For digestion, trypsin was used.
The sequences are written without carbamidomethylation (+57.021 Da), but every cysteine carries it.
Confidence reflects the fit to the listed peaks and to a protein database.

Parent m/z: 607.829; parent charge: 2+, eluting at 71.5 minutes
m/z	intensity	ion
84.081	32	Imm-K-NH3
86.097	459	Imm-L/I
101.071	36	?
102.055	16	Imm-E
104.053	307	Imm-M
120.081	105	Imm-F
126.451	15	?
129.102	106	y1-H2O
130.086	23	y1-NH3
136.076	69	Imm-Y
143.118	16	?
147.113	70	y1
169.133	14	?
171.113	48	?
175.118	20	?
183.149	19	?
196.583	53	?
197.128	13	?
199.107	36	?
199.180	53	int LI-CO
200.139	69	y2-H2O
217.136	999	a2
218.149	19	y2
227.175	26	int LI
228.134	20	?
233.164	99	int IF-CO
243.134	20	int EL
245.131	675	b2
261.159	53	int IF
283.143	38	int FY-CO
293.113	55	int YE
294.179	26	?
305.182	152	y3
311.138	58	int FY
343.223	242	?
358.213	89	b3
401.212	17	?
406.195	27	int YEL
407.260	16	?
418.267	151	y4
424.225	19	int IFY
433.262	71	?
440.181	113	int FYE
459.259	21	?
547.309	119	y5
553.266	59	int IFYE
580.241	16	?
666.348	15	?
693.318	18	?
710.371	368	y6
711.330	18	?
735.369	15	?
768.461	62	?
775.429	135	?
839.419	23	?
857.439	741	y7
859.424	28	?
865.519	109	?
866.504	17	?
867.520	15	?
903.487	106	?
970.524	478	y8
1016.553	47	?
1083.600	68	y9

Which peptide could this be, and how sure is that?
MLIFYELSAK (confidence 0.99)

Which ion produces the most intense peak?
At m/z 217.136 the ion is a2, which denotes the first 2 residues (ML), charge 1+, minus CO.

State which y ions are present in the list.
y1, y2, y3, y4, y5, y6, y7, y8 and y9.

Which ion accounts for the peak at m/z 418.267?
The ion observed at m/z 418.267 is y4. It represents the last 4 residues (LSAK), charge 1+.

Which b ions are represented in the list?
b2 and b3.